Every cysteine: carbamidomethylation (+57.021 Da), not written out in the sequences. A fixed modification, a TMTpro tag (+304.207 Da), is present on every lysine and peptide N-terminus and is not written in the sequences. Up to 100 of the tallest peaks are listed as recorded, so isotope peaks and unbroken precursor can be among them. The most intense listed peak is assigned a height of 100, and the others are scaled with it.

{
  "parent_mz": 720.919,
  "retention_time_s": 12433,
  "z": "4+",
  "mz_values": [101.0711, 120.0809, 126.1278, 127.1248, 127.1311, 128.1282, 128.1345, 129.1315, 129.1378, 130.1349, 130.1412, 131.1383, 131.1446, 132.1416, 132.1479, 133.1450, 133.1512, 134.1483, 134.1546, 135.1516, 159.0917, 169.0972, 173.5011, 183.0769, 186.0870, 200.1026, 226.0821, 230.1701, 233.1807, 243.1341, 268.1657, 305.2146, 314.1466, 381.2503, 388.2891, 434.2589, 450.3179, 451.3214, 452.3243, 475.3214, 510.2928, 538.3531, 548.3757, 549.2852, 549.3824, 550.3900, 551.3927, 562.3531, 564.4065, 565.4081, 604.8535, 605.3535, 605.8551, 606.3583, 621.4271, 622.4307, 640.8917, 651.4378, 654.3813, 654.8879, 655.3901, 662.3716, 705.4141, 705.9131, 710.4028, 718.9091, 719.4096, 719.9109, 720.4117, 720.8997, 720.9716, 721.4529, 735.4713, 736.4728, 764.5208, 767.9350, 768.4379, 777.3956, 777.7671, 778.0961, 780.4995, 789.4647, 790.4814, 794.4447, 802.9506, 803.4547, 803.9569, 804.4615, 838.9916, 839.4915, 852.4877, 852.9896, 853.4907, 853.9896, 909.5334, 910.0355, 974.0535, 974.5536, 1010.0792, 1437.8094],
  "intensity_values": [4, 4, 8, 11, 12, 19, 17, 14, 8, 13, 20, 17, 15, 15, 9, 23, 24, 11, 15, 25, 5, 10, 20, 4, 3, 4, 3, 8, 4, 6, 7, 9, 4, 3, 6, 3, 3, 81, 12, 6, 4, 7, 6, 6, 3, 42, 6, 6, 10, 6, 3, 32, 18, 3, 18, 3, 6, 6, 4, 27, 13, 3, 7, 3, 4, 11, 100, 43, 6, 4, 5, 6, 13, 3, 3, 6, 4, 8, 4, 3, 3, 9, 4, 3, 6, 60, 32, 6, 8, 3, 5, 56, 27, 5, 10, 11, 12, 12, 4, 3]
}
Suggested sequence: EDLDKVEPAVIEAQNAVK
Probability: 99%
Mods: only the fixed ones | Elemental formula: C109[13C]21H217N25[15N]6O40 | Calculated monoisotopic mass: 2879.6426 Da | Matched intensity: 71% | Backbone bonds with an ion: 16 of 17 | Protein: Cytoplasmic dynein 1 heavy chain 1 (Dync1h1, Q9JHU4) | Residues: 3278-3295 | Precursor neutral mass: 2879.647 Da | Order not fixed by the main ion series: A13-Q14
Peak assignments: Imm-Q at 101.0711; tag reporter at 126.1278; tag reporter at 127.1248; tag reporter at 127.1311; tag reporter at 128.1282; tag reporter at 128.1345; tag reporter at 129.1315; tag reporter at 129.1378; tag reporter at 130.1349; tag reporter at 130.1412; tag reporter at 131.1383; tag reporter at 131.1446; tag reporter at 132.1416; tag reporter at 132.1479; tag reporter at 133.1450; tag reporter at 133.1512; tag reporter at 134.1483; tag reporter at 134.1546; tag reporter at 135.1516; PA internal at 169.0972; NA internal at 186.0870; AQ internal at 200.1026; IE internal at 243.1341; PAV internal at 268.1657; tag ion at 305.2146; AQN internal at 314.1466; PAVI internal at 381.2503; b1 at 434.2589; y1 at 451.3214; y1 M+1 at 452.3243; PAVIE internal at 510.2928; b2 at 549.2852; y2 at 550.3900; y2 M+1 at 551.3927; b5(2+) at 605.3535; b5(2+) M+1 at 605.8551; b5(2+) M+2 at 606.3583; y3 at 621.4271; y3 M+1 at 622.4307; b6(2+) at 654.8879; b6(2+) M+1 at 655.3901; b3 at 662.3716; b7-18(2+) at 710.4028; y4 at 735.4713; y4 M+1 at 736.4728; b8(2+) at 767.9350; b8(2+) M+1 at 768.4379; b4 at 777.3956; b9-18(2+) at 794.4447; b9(2+) at 803.4547; b9(2+) M+1 at 803.9569; b9(2+) M+2 at 804.4615; b10(2+) at 852.9896; b10(2+) M+1 at 853.4907; b10(2+) M+2 at 853.9896; b11(2+) at 909.5334; b11(2+) M+1 at 910.0355; b12(2+) at 974.0535; b12(2+) M+1 at 974.5536; b7 at 1437.8094

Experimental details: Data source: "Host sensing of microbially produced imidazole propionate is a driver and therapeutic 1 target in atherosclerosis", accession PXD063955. This one is from Mus musculus. The enzyme used for digestion was trypsin. The instrument in this experiment was Orbitrap Fusion; ions were fragmented by HCD.